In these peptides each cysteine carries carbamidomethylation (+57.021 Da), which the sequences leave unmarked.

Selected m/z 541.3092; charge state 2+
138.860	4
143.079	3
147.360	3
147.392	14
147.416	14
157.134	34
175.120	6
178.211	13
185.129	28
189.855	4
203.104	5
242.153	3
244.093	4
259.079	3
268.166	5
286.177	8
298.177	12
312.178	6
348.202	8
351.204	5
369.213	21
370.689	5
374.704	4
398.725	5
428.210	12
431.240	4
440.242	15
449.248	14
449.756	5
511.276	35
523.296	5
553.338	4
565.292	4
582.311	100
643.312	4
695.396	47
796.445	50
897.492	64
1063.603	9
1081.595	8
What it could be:
1) ALTTLAAQHR (0.99)
Mods: none
Chemical formula: C46H80N16O14
Intensity explained: 76%
Backbone bonds with an ion: 8 of 9
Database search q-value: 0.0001
From protein: Fatty acid synthase (LOC113498344, A0A7E5W0P0)
Measured neutral mass: 1080.604 Da
Order not fixed by the main ion series: A1-L2
Peak assignments: 157.134 -> a(2); 175.120 -> y(1); 185.129 -> b(2); 203.104 -> internal TT; 268.166 -> b(3)-H2O; 286.177 -> b(3); 312.178 -> y(2); 348.202 -> y(6)²⁺; 369.213 -> b(4)-H2O; 398.725 -> y(7)²⁺; 440.242 -> y(3); 449.248 -> y(8)²⁺; 511.276 -> y(4); 553.338 -> b(6)-H2O; 582.311 -> y(5); 695.396 -> y(6); 796.445 -> y(7); 897.492 -> y(8)

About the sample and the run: Organisms in this study: Spodoptera frugiperda and Trichoplusia ni. Sample conditions: strain: High Five; material: cells; extract: tryptic peptides, high pH reversed-phase prefractionated; method: MaxQuant Andromeda peak list, HCD FTMS. Digest: trypsin. Fragment m/z values are singly charged equivalents where a charge could be assigned, and as recorded otherwise.